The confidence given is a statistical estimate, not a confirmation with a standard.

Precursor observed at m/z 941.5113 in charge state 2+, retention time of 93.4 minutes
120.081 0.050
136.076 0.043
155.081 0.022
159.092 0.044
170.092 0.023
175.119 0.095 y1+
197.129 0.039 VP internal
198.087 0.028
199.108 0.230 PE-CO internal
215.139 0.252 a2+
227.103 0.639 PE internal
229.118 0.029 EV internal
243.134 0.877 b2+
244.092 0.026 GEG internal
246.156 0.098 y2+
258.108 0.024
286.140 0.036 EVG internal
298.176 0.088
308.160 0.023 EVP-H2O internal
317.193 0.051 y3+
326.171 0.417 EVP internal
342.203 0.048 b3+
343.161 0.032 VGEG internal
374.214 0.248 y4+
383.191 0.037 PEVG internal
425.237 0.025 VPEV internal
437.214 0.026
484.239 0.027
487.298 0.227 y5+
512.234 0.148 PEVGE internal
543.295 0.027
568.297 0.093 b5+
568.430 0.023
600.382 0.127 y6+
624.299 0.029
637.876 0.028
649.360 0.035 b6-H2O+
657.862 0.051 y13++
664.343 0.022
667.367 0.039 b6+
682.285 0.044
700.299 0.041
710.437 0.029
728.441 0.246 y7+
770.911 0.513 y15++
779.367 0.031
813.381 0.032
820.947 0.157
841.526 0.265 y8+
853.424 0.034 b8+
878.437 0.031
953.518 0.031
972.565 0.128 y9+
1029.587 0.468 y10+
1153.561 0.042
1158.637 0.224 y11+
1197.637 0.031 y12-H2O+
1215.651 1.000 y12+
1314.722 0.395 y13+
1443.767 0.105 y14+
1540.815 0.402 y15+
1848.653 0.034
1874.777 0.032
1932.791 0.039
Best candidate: LEVPEVGEGMIQILGAAR
Confidence in the match: 99%
Mods: none | Calculated monoisotopic mass: 1881.0030 Da | Explained intensity: 88% | Observed mass: 1881.008 Da

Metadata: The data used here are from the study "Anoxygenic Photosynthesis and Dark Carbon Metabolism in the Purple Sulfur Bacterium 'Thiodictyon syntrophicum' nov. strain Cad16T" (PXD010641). The sample was obtained from Candidatus Thiodictyon syntrophicum str. Cad16. Conditions of this sample: strain: Cad16T; genome: GCA_002813775.1; material: cells from in situ dialysis bag culture; medium: autotrophic Pfennig's medium II; setting: Lake Cadagno chemocline, in situ. Proteins were subjected to digestion with trypsin. Fragment spectra were generated by HCD and measured on Q Exactive.